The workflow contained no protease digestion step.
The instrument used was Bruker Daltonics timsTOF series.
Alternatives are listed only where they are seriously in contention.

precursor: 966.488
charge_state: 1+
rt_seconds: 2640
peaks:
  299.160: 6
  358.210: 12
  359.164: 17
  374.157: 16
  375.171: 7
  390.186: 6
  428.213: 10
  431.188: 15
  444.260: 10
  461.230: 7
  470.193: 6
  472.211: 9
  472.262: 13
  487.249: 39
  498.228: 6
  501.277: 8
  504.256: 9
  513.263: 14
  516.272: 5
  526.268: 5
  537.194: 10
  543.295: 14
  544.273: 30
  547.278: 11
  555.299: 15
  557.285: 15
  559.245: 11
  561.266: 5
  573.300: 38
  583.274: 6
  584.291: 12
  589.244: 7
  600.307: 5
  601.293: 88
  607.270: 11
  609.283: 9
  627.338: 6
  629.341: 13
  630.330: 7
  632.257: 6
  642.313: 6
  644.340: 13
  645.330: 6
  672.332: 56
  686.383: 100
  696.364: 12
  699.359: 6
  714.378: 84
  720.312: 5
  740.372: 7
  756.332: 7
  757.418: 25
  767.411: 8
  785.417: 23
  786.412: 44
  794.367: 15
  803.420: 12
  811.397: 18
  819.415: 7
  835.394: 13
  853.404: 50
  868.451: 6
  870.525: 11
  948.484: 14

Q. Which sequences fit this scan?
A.
* LPFEGGLAY [very strong, 99%]

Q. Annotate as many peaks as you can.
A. 358.210: b3, 431.188: int. PFEG, 487.249: b4, 516.272: a5, 526.268: b5-H2O, 544.273: b5, 573.300: a6, 601.293: b6, 609.283: y6, 686.383: a7, 696.364: b7-H2O, 714.378: b7, 757.418: a8, 785.417: b8, 835.394: y8-H2O, 853.404: y8, 948.484: parent-H2O

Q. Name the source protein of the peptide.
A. Stabilin-1 (STAB1, Q9NY15), residues 1850 to 1858.

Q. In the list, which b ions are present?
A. b3, b4, b5, b6, b7 and b8.

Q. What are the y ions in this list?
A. y6 and y8.